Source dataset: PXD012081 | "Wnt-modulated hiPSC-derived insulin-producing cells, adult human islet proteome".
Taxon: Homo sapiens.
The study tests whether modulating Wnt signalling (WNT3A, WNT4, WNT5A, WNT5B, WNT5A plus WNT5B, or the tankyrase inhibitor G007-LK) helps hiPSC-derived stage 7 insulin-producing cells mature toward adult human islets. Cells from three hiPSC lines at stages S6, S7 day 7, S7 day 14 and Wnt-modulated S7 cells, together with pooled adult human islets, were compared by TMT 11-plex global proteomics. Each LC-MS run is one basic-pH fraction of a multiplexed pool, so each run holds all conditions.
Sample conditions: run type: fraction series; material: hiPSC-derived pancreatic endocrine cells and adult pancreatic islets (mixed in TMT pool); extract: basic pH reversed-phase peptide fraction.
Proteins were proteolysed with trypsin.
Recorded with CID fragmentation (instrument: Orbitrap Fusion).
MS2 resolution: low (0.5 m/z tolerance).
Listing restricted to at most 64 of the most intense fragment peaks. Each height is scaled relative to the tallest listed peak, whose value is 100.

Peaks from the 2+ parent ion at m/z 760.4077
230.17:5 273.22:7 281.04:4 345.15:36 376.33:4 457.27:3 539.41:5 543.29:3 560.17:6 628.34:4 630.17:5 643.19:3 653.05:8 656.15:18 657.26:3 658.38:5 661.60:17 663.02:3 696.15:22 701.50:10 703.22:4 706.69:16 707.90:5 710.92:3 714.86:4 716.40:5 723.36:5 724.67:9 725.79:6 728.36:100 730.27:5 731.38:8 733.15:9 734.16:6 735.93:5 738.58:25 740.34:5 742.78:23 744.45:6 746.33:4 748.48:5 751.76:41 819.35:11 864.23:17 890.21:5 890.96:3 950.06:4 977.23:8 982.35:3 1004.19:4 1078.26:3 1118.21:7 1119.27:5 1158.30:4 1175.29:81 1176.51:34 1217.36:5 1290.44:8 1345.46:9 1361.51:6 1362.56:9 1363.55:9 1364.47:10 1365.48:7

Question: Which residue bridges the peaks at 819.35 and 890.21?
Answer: Gap 70.86: alanine (A), residue mass 71.04.

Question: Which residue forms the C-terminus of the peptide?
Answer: R, that is, arginine.

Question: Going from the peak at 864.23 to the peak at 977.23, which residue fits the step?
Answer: With a residue mass of 113.08, leucine or isoleucine (L/I) matches the gap of 113.00.

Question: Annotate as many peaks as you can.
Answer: y10 1175.29, b1 345.15, b4 656.15, y7 864.23, b5 819.35, b10 1345.46, y8 977.23, b8 1118.21, y5 630.17, b9 1217.36, b8+i 1119.27, b6 890.21, b7 1004.19, y10-17 1158.30, y9 1078.26, b4+i 657.26

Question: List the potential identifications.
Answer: [TMT6plex]-DPTLYANNVQR
Estimated probability: 99%

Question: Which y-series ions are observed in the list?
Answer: y5, y7, y8, y9 and y10.